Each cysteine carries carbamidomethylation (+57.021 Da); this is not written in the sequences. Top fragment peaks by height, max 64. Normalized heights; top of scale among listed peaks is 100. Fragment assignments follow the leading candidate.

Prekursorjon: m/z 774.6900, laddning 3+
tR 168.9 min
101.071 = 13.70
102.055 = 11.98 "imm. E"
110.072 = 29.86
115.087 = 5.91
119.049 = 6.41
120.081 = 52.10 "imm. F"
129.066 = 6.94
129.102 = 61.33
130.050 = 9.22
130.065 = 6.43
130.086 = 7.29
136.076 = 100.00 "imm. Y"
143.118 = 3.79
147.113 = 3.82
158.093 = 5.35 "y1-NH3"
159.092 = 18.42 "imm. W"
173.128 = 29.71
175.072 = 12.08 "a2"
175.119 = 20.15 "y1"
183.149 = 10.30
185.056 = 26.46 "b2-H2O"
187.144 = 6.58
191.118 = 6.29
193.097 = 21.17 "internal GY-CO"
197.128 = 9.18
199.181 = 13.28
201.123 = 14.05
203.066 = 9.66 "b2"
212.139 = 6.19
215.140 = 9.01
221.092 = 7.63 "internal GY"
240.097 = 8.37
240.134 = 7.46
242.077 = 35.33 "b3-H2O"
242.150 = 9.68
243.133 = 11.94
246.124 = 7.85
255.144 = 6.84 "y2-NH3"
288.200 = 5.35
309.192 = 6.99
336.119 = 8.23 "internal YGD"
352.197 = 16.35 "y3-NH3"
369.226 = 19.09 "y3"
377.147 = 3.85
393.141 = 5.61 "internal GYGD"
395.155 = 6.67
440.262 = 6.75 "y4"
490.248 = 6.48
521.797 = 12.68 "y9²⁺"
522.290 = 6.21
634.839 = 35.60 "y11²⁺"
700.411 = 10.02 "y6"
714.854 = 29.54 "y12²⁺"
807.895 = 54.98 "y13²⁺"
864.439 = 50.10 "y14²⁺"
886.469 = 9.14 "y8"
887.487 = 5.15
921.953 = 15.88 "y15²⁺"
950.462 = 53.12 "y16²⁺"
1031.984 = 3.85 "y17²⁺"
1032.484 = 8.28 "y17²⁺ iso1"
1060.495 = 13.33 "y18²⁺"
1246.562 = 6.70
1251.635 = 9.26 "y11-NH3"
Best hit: DSGYGDIWCPERGEFLAPPR, probability 0.99
Matched intensity: 66% | From protein: LIM domain only protein 7 (LMO7, Q8WWI1) | Residues: 220-239 | Observed mass: 2321.048 Da

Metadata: The sample material stems from Homo sapiens. Proteome profiling of primary human endothelial cells and fibroblasts activated with interleukin 1-beta, fractionated into secreted, cytoplasmic and nuclear proteins and quantified label-free. This dataset holds the nuclear protein fraction of untreated (control) normal human dermal fibroblasts. Sample conditions: material: primary fibroblasts; treatment: untreated control; extract: nuclear protein fraction; method: LC-MS/MS Q Exactive, data-dependent, label-free. Digested with trypsin. The spectra were recorded with HCD fragmentation.